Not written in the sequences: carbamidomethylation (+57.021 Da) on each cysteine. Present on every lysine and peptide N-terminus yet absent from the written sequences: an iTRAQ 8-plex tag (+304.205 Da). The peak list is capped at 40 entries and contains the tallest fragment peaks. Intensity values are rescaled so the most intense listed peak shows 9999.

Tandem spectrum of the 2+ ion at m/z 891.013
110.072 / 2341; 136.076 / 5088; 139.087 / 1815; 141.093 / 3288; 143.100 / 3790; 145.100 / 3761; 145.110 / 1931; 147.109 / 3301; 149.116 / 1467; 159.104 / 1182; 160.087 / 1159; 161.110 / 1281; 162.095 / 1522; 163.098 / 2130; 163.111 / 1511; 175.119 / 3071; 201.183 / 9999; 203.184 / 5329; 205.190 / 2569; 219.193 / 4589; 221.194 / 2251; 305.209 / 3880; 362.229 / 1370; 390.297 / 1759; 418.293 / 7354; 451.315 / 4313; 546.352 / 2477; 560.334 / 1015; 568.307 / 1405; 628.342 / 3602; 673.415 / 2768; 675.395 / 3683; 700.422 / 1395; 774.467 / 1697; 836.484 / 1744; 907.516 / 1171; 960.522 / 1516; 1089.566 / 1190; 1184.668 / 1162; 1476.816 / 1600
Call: IQEVADELQK
Probability correct: 99%
Modified residues: only the fixed ones
Elemental formula: C64[13C]14H133N19[15N]2O25
Monoisotopic mass: 1780.0192 Da
Cleavages seen: 7 of 9
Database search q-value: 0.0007
Source protein: ADP-ribosylation factor 4 (ARF4, P18085)
Protein's organism: Homo sapiens
Precursor neutral mass: 1780.011 Da
Residues whose order the peaks leave open: A5-D6, L8-Q9
Peak assignments: 305.21 tag ion, 390.30 a1, 418.29 b1, 451.32 y1, 546.35 b2, 675.40 b3, 774.47 b4, 960.52 b6, 1089.57 b7

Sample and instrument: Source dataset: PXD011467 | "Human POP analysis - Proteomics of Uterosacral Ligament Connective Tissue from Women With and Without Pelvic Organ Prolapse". Organism: Homo sapiens. The protein sample was treated with trypsin for digestion. The peptides were measured on Q Exactive.